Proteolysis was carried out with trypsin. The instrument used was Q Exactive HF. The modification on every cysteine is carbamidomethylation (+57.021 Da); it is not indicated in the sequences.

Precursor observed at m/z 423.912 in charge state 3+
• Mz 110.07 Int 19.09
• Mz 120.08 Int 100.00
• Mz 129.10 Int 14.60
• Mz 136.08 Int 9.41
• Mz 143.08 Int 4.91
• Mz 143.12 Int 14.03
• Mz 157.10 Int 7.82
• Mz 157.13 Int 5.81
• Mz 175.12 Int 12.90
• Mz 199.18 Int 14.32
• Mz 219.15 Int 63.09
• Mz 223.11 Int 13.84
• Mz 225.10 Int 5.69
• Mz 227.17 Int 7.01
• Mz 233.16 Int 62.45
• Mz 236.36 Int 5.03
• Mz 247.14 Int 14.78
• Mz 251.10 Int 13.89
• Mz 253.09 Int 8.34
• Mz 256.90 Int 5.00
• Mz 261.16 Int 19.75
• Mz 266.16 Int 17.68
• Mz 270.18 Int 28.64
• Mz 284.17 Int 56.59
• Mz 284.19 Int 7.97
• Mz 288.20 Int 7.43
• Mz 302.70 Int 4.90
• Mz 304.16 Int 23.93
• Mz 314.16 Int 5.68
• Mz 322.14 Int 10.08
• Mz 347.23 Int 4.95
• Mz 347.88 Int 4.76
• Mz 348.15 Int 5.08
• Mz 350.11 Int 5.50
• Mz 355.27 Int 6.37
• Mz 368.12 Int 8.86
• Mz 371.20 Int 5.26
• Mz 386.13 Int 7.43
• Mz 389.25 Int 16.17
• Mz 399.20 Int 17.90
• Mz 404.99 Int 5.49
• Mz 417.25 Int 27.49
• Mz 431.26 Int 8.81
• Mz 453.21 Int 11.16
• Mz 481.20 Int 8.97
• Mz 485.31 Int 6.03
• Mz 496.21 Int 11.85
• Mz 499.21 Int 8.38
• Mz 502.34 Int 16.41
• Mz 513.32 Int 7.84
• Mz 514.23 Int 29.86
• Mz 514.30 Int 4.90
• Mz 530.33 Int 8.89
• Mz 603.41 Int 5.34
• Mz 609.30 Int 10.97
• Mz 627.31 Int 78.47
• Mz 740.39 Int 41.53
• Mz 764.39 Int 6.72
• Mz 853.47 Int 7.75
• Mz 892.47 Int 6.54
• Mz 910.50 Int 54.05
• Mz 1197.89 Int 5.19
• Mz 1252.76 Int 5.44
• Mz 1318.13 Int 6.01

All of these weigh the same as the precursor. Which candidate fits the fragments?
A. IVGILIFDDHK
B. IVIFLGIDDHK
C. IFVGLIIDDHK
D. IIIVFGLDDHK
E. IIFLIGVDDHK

C

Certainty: near certain
Fragment annotation: 110.07 is imm. H, 120.08 is imm. F, 129.10 is y1-H2O, 157.10 is VG internal, 199.18 is LI-CO internal, 219.15 is FV-CO internal, 225.10 is DH-CO internal, 227.17 is LI internal, 233.16 is a2, 247.14 is FV internal, 253.09 is DH internal, 261.16 is b2, 266.16 is y2-H2O, 270.18 is VGL internal, 284.17 is y2, 304.16 is FVG internal, 314.16 is y5 2+, 368.12 is DDH internal, 389.25 is a4, 399.20 is y3, 417.25 is b4, 481.20 is IDDH internal, 496.21 is y4-H2O, 502.34 is a5, 514.23 is y4, 530.33 is b5, 609.30 is y5-H2O, 627.31 is y5, 740.39 is y6, 853.47 is y7, 892.47 is y8-H2O, 910.50 is y8